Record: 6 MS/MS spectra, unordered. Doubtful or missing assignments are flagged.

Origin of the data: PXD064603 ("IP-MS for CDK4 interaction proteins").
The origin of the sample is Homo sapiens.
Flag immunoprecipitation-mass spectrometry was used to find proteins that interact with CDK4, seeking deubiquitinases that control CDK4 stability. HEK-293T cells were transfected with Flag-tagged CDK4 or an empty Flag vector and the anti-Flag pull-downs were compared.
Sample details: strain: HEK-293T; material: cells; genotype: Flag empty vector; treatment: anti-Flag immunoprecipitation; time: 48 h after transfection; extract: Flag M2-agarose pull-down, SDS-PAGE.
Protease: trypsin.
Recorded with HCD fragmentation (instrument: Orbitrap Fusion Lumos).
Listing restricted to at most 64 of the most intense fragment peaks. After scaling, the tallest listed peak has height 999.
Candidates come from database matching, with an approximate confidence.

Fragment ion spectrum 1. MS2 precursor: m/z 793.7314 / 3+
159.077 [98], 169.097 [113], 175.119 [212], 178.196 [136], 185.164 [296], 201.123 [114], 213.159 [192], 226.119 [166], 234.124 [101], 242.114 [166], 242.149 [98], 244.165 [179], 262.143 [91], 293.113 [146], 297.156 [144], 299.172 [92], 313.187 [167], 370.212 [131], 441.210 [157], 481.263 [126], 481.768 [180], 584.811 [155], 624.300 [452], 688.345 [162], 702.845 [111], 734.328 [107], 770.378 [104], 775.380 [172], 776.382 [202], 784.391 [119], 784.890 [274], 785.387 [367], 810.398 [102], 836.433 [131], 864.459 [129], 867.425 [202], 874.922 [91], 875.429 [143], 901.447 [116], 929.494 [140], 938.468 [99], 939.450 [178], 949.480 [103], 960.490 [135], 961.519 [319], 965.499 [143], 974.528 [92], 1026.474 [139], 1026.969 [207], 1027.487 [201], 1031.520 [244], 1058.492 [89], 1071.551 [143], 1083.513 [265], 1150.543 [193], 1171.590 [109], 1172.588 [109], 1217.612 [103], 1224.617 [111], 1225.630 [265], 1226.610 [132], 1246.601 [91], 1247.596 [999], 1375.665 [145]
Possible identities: {"SAYEAGIQALKPPDAPGPD[+57.0215]EAPK": "20%", "SAYEAGIQALKPPDAPGPDE[+57.0215]APK": "20%", "none of these": "60%"}
What each peak is under the best match:
159.077 [98] b_2, 169.097 [113] none, 175.119 [212] none, 178.196 [136] none, 185.164 [296] none, 201.123 [114] none, 213.159 [192] none, 226.119 [166] int(APG), 234.124 [101] none, 242.114 [166] none, 242.149 [98] int(AGI), 244.165 [179] y_2, 262.143 [91] none, 293.113 [146] none, 297.156 [144] none, 299.172 [92] int(GIQ), 313.187 [167] int(IQA), 370.212 [131] int(AGIQ), 441.210 [157] none, 481.263 [126] none, 481.768 [180] none, 584.811 [155] none, 624.300 [452] y_12++, 688.345 [162] y_13++, 702.845 [111] none, 734.328 [107] none, 770.378 [104] y_7, 775.380 [172] none, 776.382 [202] none, 784.391 [119] none, 784.890 [274] none, 785.387 [367] none, 810.398 [102] none, 836.433 [131] none, 864.459 [129] none, 867.425 [202] y_8, 874.922 [91] none, 875.429 [143] none, 901.447 [116] none, 929.494 [140] y_18++, 938.468 [99] y_9, 939.450 [178] none, 949.480 [103] none, 960.490 [135] none, 961.519 [319] none, 965.499 [143] none, 974.528 [92] none, 1026.474 [139] none, 1026.969 [207] none, 1027.487 [201] none, 1031.520 [244] none, 1058.492 [89] none, 1071.551 [143] none, 1083.513 [265] none, 1150.543 [193] y_11, 1171.590 [109] none, 1172.588 [109] none, 1217.612 [103] none, 1224.617 [111] none, 1225.630 [265] none, 1226.610 [132] none, 1246.601 [91] none, 1247.596 [999] y_12, 1375.665 [145] none

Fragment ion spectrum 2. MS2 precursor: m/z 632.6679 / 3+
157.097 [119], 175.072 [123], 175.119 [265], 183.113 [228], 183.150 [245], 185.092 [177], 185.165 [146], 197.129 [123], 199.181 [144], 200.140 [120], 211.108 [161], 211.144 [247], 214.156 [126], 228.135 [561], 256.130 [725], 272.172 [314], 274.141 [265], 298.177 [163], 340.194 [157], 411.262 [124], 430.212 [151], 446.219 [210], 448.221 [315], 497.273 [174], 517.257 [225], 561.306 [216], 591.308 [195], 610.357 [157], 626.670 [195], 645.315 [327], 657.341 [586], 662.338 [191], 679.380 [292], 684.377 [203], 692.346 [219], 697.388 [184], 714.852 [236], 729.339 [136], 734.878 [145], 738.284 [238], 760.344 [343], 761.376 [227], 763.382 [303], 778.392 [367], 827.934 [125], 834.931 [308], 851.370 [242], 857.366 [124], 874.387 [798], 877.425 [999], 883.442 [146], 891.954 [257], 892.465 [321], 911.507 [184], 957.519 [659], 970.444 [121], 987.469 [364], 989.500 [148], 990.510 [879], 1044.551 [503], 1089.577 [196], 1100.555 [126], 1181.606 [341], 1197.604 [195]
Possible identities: {"LNLSC[+71.0371]IHSPVVNELMR": "75%", "none of these": "25%"}
What each peak is:
157.097 [119] none, 175.072 [123] none, 175.119 [265] y_1, 183.113 [228] none, 183.150 [245] none, 185.092 [177] none, 185.165 [146] none, 197.129 [123] none, 199.181 [144] none, 200.140 [120] a_2, 211.108 [161] b_2-NH3, 211.144 [247] none, 214.156 [126] none, 228.135 [561] b_2, 256.130 [725] none, 272.172 [314] none, 274.141 [265] none, 298.177 [163] none, 340.194 [157] none, 411.262 [124] none, 430.212 [151] none, 446.219 [210] none, 448.221 [315] none, 497.273 [174] none, 517.257 [225] none, 561.306 [216] none, 591.308 [195] y_10++, 610.357 [157] none, 626.670 [195] none, 645.315 [327] none, 657.341 [586] none, 662.338 [191] none, 679.380 [292] none, 684.377 [203] none, 692.346 [219] none, 697.388 [184] none, 714.852 [236] none, 729.339 [136] none, 734.878 [145] y_12++, 738.284 [238] none, 760.344 [343] none, 761.376 [227] none, 763.382 [303] none, 778.392 [367] y_13++, 827.934 [125] none, 834.931 [308] y_14++, 851.370 [242] none, 857.366 [124] none, 874.387 [798] none, 877.425 [999] none, 883.442 [146] y_15-NH3++, 891.954 [257] y_15++, 892.465 [321] none, 911.507 [184] none, 957.519 [659] y_8, 970.444 [121] none, 987.469 [364] none, 989.500 [148] none, 990.510 [879] none, 1044.551 [503] y_9, 1089.577 [196] none, 1100.555 [126] none, 1181.606 [341] y_10, 1197.604 [195] none

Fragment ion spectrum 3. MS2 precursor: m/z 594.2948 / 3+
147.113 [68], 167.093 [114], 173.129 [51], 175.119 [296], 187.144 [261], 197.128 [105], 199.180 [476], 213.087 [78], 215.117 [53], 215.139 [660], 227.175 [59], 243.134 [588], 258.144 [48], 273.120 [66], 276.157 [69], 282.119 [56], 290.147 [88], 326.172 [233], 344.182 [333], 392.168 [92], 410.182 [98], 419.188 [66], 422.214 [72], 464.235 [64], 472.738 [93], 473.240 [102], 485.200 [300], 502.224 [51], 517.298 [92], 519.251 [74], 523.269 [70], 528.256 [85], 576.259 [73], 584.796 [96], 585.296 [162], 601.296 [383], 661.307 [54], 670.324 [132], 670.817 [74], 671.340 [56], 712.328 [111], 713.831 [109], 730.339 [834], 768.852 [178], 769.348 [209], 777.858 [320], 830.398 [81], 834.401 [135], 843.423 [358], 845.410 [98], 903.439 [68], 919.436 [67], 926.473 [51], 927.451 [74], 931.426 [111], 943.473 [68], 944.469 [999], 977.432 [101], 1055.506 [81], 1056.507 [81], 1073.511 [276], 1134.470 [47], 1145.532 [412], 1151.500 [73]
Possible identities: {"LIQSH[+57.0215]PESAEDLQEK": "70%", "none of these": "30%"}
What each peak is:
147.113 [68] y_1, 167.093 [114] none, 173.129 [51] none, 175.119 [296] none, 187.144 [261] none, 197.128 [105] none, 199.180 [476] a_2, 213.087 [78] none, 215.117 [53] none, 215.139 [660] none, 227.175 [59] b_2, 243.134 [588] none, 258.144 [48] y_2-H2O, 273.120 [66] none, 276.157 [69] y_2, 282.119 [56] none, 290.147 [88] none, 326.172 [233] none, 344.182 [333] none, 392.168 [92] none, 410.182 [98] none, 419.188 [66] none, 422.214 [72] none, 464.235 [64] none, 472.738 [93] none, 473.240 [102] none, 485.200 [300] none, 502.224 [51] none, 517.298 [92] y_4, 519.251 [74] none, 523.269 [70] none, 528.256 [85] none, 576.259 [73] none, 584.796 [96] none, 585.296 [162] none, 601.296 [383] none, 661.307 [54] y_11-H2O++, 670.324 [132] none, 670.817 [74] none, 671.340 [56] none, 712.328 [111] none, 713.831 [109] y_12++, 730.339 [834] none, 768.852 [178] y_13-H2O++, 769.348 [209] y_13-NH3++, 777.858 [320] y_13++, 830.398 [81] none, 834.401 [135] y_14++, 843.423 [358] none, 845.410 [98] b_7-NH3, 903.439 [68] none, 919.436 [67] y_8, 926.473 [51] none, 927.451 [74] none, 931.426 [111] none, 943.473 [68] none, 944.469 [999] none, 977.432 [101] none, 1055.506 [81] none, 1056.507 [81] none, 1073.511 [276] none, 1134.470 [47] none, 1145.532 [412] y_10, 1151.500 [73] none

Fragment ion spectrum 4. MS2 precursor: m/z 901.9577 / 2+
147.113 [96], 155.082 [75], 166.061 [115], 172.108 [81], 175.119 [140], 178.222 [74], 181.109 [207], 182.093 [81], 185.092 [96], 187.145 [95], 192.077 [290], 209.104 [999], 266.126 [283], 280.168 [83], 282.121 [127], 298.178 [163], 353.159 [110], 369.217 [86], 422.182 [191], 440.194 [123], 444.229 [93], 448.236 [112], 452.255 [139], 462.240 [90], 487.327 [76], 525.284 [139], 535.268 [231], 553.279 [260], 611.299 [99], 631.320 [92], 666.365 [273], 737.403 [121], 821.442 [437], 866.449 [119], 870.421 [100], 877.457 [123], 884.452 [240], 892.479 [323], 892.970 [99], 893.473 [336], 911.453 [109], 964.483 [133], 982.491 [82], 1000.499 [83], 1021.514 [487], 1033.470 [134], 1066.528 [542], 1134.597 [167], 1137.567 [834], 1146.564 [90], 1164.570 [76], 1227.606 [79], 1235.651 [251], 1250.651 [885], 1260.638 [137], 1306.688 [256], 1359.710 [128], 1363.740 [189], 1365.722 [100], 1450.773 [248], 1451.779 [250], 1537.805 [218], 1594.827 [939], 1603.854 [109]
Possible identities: {"AHGSSILAC[+71.0371]APLYSWR": "90%"}
PTMs: propionamide on C9
Precursor error: +4.1 ppm
Backbone bonds with an ion: 13 of 15
What each peak is:
147.113 [96] none, 155.082 [75] none, 166.061 [115] none, 172.108 [81] none, 175.119 [140] y_1, 178.222 [74] none, 181.109 [207] a_2, 182.093 [81] none, 185.092 [96] none, 187.145 [95] none, 192.077 [290] none, 209.104 [999] b_2, 266.126 [283] b_3, 280.168 [83] none, 282.121 [127] int(HGS), 298.178 [163] none, 353.159 [110] b_4, 369.217 [86] none, 422.182 [191] b_5-H2O, 440.194 [123] b_5, 444.229 [93] none, 448.236 [112] y_3, 452.255 [139] none, 462.240 [90] none, 487.327 [76] none, 525.284 [139] a_6, 535.268 [231] b_6-H2O, 553.279 [260] b_6, 611.299 [99] y_4, 631.320 [92] none, 666.365 [273] b_7, 737.403 [121] b_8, 821.442 [437] y_6, 866.449 [119] y_15++, 870.421 [100] none, 877.457 [123] none, 884.452 [240] none, 892.479 [323] y_7, 892.970 [99] none, 893.473 [336] none, 911.453 [109] b_9, 964.483 [133] b_10-H2O, 982.491 [82] b_10, 1000.499 [83] none, 1021.514 [487] none, 1033.470 [134] none, 1066.528 [542] y_8, 1134.597 [167] none, 1137.567 [834] y_9, 1146.564 [90] none, 1164.570 [76] none, 1227.606 [79] none, 1235.651 [251] none, 1250.651 [885] y_10, 1260.638 [137] none, 1306.688 [256] none, 1359.710 [128] none, 1363.740 [189] y_11, 1365.722 [100] none, 1450.773 [248] y_12, 1451.779 [250] y_12 isotope, 1537.805 [218] y_13, 1594.827 [939] y_14, 1603.854 [109] none

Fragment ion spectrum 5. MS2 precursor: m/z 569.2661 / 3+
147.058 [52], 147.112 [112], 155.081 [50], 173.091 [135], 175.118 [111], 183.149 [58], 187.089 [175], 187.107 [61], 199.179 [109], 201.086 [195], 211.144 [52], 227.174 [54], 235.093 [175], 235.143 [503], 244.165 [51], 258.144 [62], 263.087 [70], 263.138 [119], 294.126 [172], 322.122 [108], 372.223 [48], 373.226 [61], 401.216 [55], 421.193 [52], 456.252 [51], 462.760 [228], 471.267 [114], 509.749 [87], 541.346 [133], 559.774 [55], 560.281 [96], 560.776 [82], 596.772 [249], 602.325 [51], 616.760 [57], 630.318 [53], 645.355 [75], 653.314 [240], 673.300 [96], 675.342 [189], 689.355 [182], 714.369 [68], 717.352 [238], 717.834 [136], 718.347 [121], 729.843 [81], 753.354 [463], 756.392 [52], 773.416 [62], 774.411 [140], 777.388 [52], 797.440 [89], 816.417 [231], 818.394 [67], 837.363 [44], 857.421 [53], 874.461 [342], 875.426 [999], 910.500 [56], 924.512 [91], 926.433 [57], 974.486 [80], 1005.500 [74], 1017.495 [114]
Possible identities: {"AEAELC[+71.0371]AEAEETRGR": "35%", "none of these": "65%"}
What each peak is:
147.058 [52] none, 147.112 [112] none, 155.081 [50] none, 173.091 [135] a_2, 175.118 [111] y_1, 183.149 [58] none, 187.089 [175] none, 187.107 [61] none, 199.179 [109] none, 201.086 [195] b_2, 211.144 [52] none, 227.174 [54] none, 235.093 [175] none, 235.143 [503] none, 244.165 [51] none, 258.144 [62] none, 263.087 [70] none, 263.138 [119] none, 294.126 [172] none, 322.122 [108] none, 372.223 [48] none, 373.226 [61] none, 401.216 [55] none, 421.193 [52] none, 456.252 [51] none, 462.760 [228] none, 471.267 [114] none, 509.749 [87] y_9++, 541.346 [133] none, 559.774 [55] none, 560.281 [96] none, 560.776 [82] none, 596.772 [249] y_10++, 602.325 [51] none, 616.760 [57] none, 630.318 [53] none, 645.355 [75] none, 653.314 [240] y_11++, 673.300 [96] none, 675.342 [189] none, 689.355 [182] none, 714.369 [68] none, 717.352 [238] none, 717.834 [136] y_12++, 718.347 [121] none, 729.843 [81] none, 753.354 [463] y_13++, 756.392 [52] none, 773.416 [62] none, 774.411 [140] none, 777.388 [52] none, 797.440 [89] none, 816.417 [231] none, 818.394 [67] none, 837.363 [44] none, 857.421 [53] none, 874.461 [342] none, 875.426 [999] none, 910.500 [56] none, 924.512 [91] none, 926.433 [57] none, 974.486 [80] none, 1005.500 [74] none, 1017.495 [114] none

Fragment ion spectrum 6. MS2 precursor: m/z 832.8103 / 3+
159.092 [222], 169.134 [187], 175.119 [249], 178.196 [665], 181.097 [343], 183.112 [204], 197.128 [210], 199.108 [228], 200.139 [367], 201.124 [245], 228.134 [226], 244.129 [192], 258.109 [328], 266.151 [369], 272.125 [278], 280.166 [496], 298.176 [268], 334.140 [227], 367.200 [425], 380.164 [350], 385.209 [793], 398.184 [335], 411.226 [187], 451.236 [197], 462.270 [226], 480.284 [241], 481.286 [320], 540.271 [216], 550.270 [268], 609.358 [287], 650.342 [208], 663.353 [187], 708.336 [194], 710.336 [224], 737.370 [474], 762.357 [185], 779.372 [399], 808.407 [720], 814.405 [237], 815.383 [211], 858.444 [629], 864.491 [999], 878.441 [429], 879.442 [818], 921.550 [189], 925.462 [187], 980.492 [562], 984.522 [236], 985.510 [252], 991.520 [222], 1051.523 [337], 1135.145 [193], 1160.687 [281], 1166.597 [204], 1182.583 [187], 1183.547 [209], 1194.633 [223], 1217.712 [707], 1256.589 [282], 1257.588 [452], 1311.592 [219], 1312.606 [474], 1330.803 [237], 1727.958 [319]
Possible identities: {"QVSLEVIPNWLGPLQNLLH[+57.0215]IR": "35%", "none of these": "65%"}
What each peak is:
159.092 [222] imm. W, 169.134 [187] none, 175.119 [249] y_1, 178.196 [665] none, 181.097 [343] none, 183.112 [204] none, 197.128 [210] none, 199.108 [228] none, 200.139 [367] a_2, 201.124 [245] none, 228.134 [226] b_2, 244.129 [192] none, 258.109 [328] none, 266.151 [369] none, 272.125 [278] none, 280.166 [496] none, 298.176 [268] none, 334.140 [227] none, 367.200 [425] none, 380.164 [350] none, 385.209 [793] none, 398.184 [335] int(PNW), 411.226 [187] b_4-NH3, 451.236 [197] none, 462.270 [226] none, 480.284 [241] none, 481.286 [320] none, 540.271 [216] b_5-NH3, 550.270 [268] none, 609.358 [287] y_10++, 650.342 [208] none, 663.353 [187] none, 708.336 [194] none, 710.336 [224] none, 737.370 [474] none, 762.357 [185] none, 779.372 [399] none, 808.407 [720] none, 814.405 [237] none, 815.383 [211] none, 858.444 [629] none, 864.491 [999] y_14++, 878.441 [429] none, 879.442 [818] none, 921.550 [189] none, 925.462 [187] none, 980.492 [562] none, 984.522 [236] none, 985.510 [252] none, 991.520 [222] none, 1051.523 [337] none, 1135.145 [193] y_19++, 1160.687 [281] y_9, 1166.597 [204] none, 1182.583 [187] none, 1183.547 [209] none, 1194.633 [223] none, 1217.712 [707] y_10, 1256.589 [282] none, 1257.588 [452] none, 1311.592 [219] none, 1312.606 [474] none, 1330.803 [237] y_11, 1727.958 [319] y_14